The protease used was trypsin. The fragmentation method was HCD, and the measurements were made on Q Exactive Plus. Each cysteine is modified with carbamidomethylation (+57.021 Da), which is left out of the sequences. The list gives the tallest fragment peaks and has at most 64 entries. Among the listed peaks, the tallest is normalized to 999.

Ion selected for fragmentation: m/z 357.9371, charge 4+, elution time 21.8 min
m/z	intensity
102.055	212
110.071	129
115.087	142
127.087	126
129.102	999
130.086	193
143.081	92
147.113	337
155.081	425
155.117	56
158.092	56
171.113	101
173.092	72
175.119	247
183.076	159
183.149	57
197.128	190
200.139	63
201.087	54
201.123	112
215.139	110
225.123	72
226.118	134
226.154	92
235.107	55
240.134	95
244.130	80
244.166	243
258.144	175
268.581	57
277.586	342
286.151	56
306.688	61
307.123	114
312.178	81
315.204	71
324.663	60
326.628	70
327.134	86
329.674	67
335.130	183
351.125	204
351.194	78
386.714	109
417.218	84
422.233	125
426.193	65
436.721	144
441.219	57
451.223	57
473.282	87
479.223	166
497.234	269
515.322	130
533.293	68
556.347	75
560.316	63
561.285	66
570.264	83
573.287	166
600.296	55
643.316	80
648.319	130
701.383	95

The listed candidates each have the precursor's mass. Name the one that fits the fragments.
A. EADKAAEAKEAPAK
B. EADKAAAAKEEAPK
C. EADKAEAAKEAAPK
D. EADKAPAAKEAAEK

(B)

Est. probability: 99%
Peaks accounted for:
m/z 147.113: y1
m/z 244.166: y2
m/z 315.204: y3
m/z 573.287: y5
m/z 701.383: y6
m/z 351.194: y6^2
m/z 386.714: y7^2
m/z 258.144: y7^3
m/z 422.233: y8^2
m/z 201.087: b2
m/z 129.102: y1-18
m/z 130.086: y1-17
m/z 226.154: y2-18
m/z 183.076: b2-18
m/z 426.193: b4-18
m/z 497.234: b5-18
m/z 102.055: a1
m/z 173.092: a2